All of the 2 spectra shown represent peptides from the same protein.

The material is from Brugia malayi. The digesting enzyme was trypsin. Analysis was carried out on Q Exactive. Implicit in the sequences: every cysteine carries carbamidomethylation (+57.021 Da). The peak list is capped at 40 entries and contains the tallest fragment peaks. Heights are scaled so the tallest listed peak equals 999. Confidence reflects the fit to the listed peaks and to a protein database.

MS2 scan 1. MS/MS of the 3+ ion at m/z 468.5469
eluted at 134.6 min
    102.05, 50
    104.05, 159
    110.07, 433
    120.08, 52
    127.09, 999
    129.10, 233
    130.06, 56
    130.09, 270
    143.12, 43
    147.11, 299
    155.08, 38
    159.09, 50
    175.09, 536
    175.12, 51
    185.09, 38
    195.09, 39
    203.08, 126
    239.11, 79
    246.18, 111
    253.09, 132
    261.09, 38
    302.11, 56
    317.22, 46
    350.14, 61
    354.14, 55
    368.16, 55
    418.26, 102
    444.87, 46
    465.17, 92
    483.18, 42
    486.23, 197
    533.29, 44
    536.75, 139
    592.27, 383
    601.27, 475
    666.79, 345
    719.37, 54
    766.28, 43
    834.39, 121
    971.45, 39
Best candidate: AMETHDWDTAVK, secure
Annotated peaks:
y1: 147.11
y2: 246.18
y3: 317.22
y4: 418.26
y5: 533.29
y6: 719.37
y7: 834.39
y8: 971.45
y8^2+: 486.23
y9^2+: 536.75
y10^2+: 601.27
y11^2+: 666.79
y11^3+: 444.87
b2: 203.08
y1-H2O: 129.10
y1-NH3: 130.09
y10-H2O^2+: 592.27
a2: 175.09
int(TH): 239.11
int(HD): 253.09
int(ME): 261.09
int(DW): 302.11
int(ETH-H2O): 350.14
int(THD): 354.14
int(ETH): 368.16
int(ETHD): 483.18
immonium E: 102.05
immonium M: 104.05
immonium H: 110.07
immonium W: 159.09

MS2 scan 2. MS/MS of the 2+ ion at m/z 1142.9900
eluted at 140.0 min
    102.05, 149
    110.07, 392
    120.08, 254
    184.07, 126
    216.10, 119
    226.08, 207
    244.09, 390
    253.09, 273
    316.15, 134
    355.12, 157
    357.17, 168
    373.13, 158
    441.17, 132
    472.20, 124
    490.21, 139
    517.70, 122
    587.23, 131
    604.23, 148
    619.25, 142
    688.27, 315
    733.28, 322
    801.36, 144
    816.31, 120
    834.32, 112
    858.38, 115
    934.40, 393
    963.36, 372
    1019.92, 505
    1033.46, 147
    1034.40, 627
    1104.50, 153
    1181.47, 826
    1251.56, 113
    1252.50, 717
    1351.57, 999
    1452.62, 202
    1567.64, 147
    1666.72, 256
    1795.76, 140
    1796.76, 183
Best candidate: HDSTYETEAFAVTDVENELD, secure
Annotated peaks:
y4: 490.21
y5: 619.25
y8: 934.40
y9: 1033.46
y10: 1104.50
y11: 1251.56
b2: 253.09
b4: 441.17
b5: 604.23
b6: 733.28
b7: 834.32
b8: 963.36
b9: 1034.40
b10: 1181.47
b11: 1252.50
b12: 1351.57
b13: 1452.62
b14: 1567.64
b15: 1666.72
b16: 1795.76
b18^2+: 1019.92
y4-H2O: 472.20
b7-H2O: 816.31
int(EN-CO): 216.10
int(EN-H2O): 226.08
int(EN): 244.09
int(VTD): 316.15
int(ENE-H2O): 355.12
int(NEL): 357.17
int(ENE): 373.13
immonium E: 102.05
immonium H: 110.07
immonium F: 120.08
b16 13C: 1796.76

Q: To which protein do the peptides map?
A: ATP-dependent 6-phosphofructokinase (Bm8557, A0A0H5S2N9).

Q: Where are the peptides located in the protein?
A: AMETHDWDTAVK (430-441), HDSTYETEAFAVTDVENELD (830-849).

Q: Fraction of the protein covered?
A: Covered residues: 32/849 (4%).